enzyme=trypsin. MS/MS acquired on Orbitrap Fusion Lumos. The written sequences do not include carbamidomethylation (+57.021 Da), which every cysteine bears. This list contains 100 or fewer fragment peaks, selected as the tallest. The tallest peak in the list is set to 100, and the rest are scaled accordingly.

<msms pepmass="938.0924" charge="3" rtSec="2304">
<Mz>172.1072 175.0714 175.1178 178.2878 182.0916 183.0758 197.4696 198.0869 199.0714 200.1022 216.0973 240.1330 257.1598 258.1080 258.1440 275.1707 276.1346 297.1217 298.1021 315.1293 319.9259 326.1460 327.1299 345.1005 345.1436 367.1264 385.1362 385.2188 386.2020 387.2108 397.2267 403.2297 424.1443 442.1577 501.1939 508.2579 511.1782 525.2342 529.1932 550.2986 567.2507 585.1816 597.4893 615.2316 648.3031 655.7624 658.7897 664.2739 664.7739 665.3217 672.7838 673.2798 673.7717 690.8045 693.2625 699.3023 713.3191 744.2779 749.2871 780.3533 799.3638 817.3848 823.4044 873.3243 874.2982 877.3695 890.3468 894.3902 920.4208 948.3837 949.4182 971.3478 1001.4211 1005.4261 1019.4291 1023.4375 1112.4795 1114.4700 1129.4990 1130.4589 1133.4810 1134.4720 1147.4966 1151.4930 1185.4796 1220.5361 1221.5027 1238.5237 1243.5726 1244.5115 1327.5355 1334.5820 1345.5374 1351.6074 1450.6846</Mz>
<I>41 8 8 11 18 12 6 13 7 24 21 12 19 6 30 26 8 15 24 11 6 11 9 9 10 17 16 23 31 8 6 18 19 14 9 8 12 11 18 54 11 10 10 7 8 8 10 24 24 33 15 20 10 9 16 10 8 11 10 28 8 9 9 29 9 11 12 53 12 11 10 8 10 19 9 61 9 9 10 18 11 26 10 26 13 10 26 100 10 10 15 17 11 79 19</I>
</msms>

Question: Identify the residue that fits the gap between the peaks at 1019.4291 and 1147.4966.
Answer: For a gap of 128.0675, the match is glutamine (Q), with residue mass 128.0586.

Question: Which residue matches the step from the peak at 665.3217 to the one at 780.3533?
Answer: The step is 115.0316; aspartate (D) has residue mass 115.0269 and matches it.

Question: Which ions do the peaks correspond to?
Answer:
a2: 172.1072
int. SS: 175.0714
b2-H2O: 182.0916
b2-NH3: 183.0758
int. NT-H2O: 198.0869
b2: 200.1022
int. NT: 216.0973
y2-H2O: 257.1598
int. QE: 258.1080
y2-NH3: 258.1440
y2: 275.1707
int. FQ: 276.1346
b3-H2O: 297.1217
b3-NH3: 298.1021
b3: 315.1293
int. NDD: 345.1005
b4-NH3: 385.1362
y3-H2O: 385.2188
y3-NH3: 386.2020
y3: 403.2297
b5-NH3: 442.1577
b6-NH3: 529.1932
y4: 550.2986
y9-H2O++: 567.2507
b7-H2O: 615.2316
y5-NH3: 648.3031
y5: 665.3217
b13-H2O++: 672.7838
b13-NH3++: 673.2798
b8-H2O: 744.2779
y6: 780.3533
b9-H2O: 873.3243
b9-NH3: 874.2982
y7-NH3: 877.3695
y7: 894.3902
b10-H2O: 1001.4211
y8-H2O: 1005.4261
b10: 1019.4291
y8: 1023.4375
b11-NH3: 1130.4589
y9-H2O: 1133.4810
y9-NH3: 1134.4720
b11: 1147.4966
y9: 1151.4930
y10-NH3: 1221.5027
y10: 1238.5237
b12-NH3: 1244.5115
y11-NH3: 1334.5820
b13-NH3: 1345.5374
y11: 1351.6074
y12: 1450.6846

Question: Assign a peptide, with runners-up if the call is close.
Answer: QADSGSSEEKQNTVLSQENDDFQQK [0.99]